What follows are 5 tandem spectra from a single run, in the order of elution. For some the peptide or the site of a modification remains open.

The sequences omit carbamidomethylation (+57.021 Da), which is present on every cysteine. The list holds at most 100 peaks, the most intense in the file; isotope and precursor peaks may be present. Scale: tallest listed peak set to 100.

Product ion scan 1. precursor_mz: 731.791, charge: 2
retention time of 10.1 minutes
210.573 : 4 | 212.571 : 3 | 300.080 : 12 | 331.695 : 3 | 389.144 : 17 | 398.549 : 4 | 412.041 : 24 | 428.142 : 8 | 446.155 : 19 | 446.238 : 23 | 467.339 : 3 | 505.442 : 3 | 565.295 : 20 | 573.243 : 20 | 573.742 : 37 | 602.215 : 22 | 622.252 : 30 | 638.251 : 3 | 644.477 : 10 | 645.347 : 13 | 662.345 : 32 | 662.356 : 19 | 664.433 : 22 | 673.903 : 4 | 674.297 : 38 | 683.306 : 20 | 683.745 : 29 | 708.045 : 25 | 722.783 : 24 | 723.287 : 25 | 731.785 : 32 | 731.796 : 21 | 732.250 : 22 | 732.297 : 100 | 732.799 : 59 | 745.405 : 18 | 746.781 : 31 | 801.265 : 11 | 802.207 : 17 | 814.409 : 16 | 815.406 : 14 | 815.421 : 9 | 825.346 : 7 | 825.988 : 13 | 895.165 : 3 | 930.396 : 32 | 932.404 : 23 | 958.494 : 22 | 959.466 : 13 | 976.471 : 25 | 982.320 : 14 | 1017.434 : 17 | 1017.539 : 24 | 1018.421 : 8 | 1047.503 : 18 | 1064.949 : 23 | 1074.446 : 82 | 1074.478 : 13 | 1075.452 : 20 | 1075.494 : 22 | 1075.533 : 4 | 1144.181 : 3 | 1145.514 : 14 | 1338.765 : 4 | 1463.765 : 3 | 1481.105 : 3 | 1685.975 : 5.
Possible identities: {"DSDAGSST[+79.9663]PTTSTR": "80%", "DSDAGSS[+79.9663]TPTTSTR": "10%"}
The doubt is over which residue is modified.
Source protein: SWI/SNF-related matrix-associated actin-dependent regulator of chromatin subfamily A member 4 (SMARCA4, P51532)
Position in protein: 1416-1429
Precursor neutral mass: 1461.567 Da
Peak annotations (first sequence): b3-H2O at 300.08; b5-H2O at 428.14; b5 at 446.16; y4-H2O at 446.24; y5 at 565.30; y11 2+ at 573.24; b7-H2O at 602.22; y12-NH3 2+ at 622.25; y6 at 662.35; p-H2O 2+ at 722.78; p-NH3 2+ at 723.29; p 2+ at 731.79; y7-H2O at 825.35; y8 at 930.40; y10-H3PO4 at 976.47; y9 at 1017.43; y11-H3PO4 at 1047.50; y10 at 1074.45; y10 13C at 1075.45

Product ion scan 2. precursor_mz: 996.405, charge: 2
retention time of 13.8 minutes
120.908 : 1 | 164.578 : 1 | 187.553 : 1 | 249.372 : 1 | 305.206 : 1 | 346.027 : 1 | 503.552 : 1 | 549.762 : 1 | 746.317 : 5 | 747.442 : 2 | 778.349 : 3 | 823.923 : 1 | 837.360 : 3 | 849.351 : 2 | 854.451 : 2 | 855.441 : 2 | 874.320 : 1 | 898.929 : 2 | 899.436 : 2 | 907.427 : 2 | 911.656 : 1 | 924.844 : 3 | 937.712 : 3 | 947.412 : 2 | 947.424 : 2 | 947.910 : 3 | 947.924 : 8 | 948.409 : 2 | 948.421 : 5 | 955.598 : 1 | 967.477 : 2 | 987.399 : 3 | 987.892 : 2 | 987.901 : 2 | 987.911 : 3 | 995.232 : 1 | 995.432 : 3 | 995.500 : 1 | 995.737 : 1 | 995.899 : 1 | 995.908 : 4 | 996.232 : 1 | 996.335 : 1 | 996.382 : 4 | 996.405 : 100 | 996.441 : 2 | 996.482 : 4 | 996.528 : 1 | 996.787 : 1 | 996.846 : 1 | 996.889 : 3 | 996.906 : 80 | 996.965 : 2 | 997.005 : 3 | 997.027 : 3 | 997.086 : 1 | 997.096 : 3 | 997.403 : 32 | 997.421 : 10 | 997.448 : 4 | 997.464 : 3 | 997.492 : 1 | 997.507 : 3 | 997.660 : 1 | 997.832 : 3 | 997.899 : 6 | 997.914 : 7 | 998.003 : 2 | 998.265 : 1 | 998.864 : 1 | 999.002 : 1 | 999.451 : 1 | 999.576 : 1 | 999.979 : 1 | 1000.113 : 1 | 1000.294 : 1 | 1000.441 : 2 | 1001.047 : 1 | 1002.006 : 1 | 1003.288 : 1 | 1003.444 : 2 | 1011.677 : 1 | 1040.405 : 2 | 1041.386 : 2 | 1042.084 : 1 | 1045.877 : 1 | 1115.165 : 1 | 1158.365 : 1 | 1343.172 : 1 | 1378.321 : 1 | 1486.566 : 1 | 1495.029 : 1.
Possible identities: {"RPDHSGGS[+79.9663]PS[+79.9663]PPTSEPAR": "35%", "RPDHS[+79.9663]GGSPS[+79.9663]PPTSEPAR": "20%"}
The doubt is over which residue is modified.
Precursor neutral mass: 1990.795 Da
Peak annotations (first sequence): y8 at 854.45; b8 at 874.32; p-H3PO4 2+ at 947.41; p-H3PO4 2+ 13C at 947.91; p-H3PO4 2+ 13C2 at 948.41; p-H2O 2+ at 987.40; p-H2O 2+ 13C at 987.89; p-H2O 2+ 13C at 987.90; p 2+ at 996.41; y9-H2O at 1003.44; b10-H3PO4 at 1040.41; y14 at 1486.57

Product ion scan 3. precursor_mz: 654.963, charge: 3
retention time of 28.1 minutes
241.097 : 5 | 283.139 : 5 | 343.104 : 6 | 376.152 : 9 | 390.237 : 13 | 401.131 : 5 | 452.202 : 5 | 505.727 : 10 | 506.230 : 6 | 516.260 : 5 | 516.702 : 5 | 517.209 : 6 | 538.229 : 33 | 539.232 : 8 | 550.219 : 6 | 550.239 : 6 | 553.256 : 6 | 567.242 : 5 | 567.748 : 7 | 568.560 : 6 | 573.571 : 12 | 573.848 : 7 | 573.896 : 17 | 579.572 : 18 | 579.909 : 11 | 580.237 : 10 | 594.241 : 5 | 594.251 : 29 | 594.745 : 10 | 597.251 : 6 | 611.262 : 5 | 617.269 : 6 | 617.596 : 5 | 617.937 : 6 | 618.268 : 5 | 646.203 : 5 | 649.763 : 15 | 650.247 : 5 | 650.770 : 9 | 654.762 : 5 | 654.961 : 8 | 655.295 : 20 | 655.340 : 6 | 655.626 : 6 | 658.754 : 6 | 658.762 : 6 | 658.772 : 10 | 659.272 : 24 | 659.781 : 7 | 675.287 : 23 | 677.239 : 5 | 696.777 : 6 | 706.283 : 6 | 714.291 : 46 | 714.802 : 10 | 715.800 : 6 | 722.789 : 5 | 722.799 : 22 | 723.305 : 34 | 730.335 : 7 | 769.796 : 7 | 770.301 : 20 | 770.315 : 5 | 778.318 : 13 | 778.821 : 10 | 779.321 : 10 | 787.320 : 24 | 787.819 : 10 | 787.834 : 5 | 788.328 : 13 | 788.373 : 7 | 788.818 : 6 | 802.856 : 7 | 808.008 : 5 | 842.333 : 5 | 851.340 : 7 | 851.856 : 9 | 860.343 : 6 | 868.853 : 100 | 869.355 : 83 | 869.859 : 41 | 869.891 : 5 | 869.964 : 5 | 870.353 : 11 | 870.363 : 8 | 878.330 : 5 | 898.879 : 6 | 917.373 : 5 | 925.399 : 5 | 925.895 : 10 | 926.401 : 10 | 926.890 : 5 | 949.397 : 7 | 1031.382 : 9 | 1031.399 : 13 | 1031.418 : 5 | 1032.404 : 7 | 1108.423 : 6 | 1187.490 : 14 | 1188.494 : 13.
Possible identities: {"IIYEQEGVY[+79.9663]IHSSCGK": "99%"}
Source protein: TBC1 domain family member 15 (TBC1D15, Q8TC07)
Position in protein: 11-26
Precursor neutral mass: 1961.867 Da
Peak annotations: VY[+79.9663] internal at 343.10; b3 at 390.24; y5 at 538.23; y5 13C at 539.23; y14 3+ at 579.57; y14 3+ 13C at 579.91; y10 2+ at 594.25; y15 3+ at 617.27; y11-H2O 2+ at 649.76; p 3+ at 654.96; y11 2+ at 658.77; y6 at 675.29; y12-NH3 2+ at 714.29; y12 2+ at 722.80; y12 2+ 13C at 723.31; y13-H2O 2+ at 778.32; y13-H2O 2+ 13C at 778.82; y13-H2O 2+ 13C2 at 779.32; y13 2+ at 787.32; y13 2+ 13C at 787.82; y7 at 788.37; y14-NH3 2+ at 860.34; y14 2+ at 868.85; y14 2+ 13C at 869.36; y14 2+ 13C2 at 869.86; y14 2+ 13C3 at 870.35; y15 2+ at 925.40; y15 2+ 13C at 925.90; y15 2+ 13C2 at 926.40; y8 at 1031.40; y8 13C at 1032.40; y10 at 1187.49; y10 13C at 1188.49

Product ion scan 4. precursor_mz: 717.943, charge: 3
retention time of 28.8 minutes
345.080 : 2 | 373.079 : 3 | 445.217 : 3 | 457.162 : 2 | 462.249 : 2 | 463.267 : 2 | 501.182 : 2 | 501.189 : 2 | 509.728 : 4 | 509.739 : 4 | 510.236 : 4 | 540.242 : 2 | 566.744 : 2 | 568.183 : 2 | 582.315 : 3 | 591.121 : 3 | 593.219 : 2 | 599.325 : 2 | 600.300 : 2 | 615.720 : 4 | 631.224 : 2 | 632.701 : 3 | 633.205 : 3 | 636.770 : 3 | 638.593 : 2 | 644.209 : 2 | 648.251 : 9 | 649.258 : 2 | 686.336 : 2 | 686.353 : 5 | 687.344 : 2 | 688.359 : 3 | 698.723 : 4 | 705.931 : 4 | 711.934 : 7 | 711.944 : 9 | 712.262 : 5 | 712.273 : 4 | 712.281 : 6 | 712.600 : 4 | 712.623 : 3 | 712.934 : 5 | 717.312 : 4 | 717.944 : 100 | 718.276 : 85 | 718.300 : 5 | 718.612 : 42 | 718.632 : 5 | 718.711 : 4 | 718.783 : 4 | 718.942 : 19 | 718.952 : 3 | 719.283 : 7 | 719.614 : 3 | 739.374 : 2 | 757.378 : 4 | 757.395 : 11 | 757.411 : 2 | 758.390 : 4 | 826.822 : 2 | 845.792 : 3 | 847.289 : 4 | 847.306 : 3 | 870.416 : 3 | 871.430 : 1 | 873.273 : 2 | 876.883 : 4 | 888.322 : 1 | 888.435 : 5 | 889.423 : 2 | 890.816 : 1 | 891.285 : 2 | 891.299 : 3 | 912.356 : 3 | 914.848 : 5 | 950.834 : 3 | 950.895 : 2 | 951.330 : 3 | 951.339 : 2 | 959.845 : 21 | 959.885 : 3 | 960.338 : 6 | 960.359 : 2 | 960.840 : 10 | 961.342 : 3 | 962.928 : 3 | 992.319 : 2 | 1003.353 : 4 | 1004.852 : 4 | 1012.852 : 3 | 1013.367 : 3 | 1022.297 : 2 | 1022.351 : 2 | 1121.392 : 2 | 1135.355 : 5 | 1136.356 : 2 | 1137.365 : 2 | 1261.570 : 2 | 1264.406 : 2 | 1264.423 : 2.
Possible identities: {"Y[+79.9663]RTFY[+79.9663]EDEMASHLDSK": "99%"}
Source protein: A-kinase anchor protein 8-like (AKAP8L, Q9ULX6)
Position in protein: 396-411
Precursor neutral mass: 2150.807 Da
Peak annotations: y4 at 462.25; b3 at 501.19; y10 2+ at 566.74; b7 2+ at 568.18; y5 at 599.33; b4-NH3 at 631.22; b8 2+ at 632.70; b8 2+ 13C at 633.21; b4 at 648.25; b4 13C at 649.26; y6 at 686.35; p-H2O 3+ at 711.93; p-H2O 3+ 13C at 712.26; p-H2O 3+ 13C at 712.27; p-H2O 3+ 13C2 at 712.60; p-H2O 3+ 13C3 at 712.93; p 3+ at 717.94; p 3+ 13C at 718.28; p 3+ 13C2 at 718.61; y7-H2O at 739.37; y7 at 757.38; b12 2+ at 845.79; y8-H2O at 870.42; b5-H2O at 873.27; y8 at 888.44; b5 at 891.29; b14-H2O 2+ at 950.83; b14-H2O 2+ 13C at 951.33; b14-H2O 2+ 13C at 951.34; b14 2+ at 959.85; b14 2+ 13C at 960.34; b14 2+ 13C2 at 960.84; b14 2+ 13C3 at 961.34; b15 2+ at 1003.35; b7 at 1135.36; b7 13C at 1136.36; b7 13C2 at 1137.37; b8 at 1264.41

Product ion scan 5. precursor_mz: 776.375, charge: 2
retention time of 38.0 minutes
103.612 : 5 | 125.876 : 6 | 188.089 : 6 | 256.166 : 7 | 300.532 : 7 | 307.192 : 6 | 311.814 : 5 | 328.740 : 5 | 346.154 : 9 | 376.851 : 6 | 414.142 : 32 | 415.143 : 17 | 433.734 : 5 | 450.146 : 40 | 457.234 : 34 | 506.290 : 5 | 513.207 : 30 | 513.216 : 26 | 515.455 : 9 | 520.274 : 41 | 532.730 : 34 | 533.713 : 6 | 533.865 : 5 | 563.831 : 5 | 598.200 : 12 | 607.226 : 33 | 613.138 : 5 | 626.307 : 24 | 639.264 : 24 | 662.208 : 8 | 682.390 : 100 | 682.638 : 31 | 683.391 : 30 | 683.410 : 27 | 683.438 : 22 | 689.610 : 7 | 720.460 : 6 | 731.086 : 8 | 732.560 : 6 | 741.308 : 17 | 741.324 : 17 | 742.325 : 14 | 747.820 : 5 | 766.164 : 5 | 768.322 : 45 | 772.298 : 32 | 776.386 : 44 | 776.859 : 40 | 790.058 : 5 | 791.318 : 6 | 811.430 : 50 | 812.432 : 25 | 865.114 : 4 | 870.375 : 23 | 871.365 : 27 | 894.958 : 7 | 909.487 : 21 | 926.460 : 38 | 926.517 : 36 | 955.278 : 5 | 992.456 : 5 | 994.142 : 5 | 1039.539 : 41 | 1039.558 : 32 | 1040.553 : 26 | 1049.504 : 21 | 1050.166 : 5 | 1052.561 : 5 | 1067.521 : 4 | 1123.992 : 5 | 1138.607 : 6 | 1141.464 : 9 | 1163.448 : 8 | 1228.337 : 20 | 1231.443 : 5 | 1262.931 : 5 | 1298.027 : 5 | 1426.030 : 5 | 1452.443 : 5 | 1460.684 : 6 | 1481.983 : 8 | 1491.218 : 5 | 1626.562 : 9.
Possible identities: {"AVY[+79.9663]VLDEPEPAIR": "90%"}
Source protein: Bromo adjacent homology domain-containing 1 protein (BAHD1, Q8TBE0)
Position in protein: 601-613
Precursor neutral mass: 1550.735 Da
Peak annotations: b3 at 414.14; b3 13C at 415.14; b4 at 513.21; y9 2+ at 520.27; b5 at 626.31; y6 at 682.39; y6 13C at 683.39; b6 at 741.32; b6 13C at 742.33; y7 at 811.43; y7 13C at 812.43; b7 at 870.38; y8 at 926.46; y9 at 1039.54; y10 at 1138.61

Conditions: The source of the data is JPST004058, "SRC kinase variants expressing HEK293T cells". Sample organism: Homo sapiens. Conditions of this sample: strain: HEK293T; material: cell lysate; extract: TiO2 phosphopeptide enrichment. The protease here was trypsin.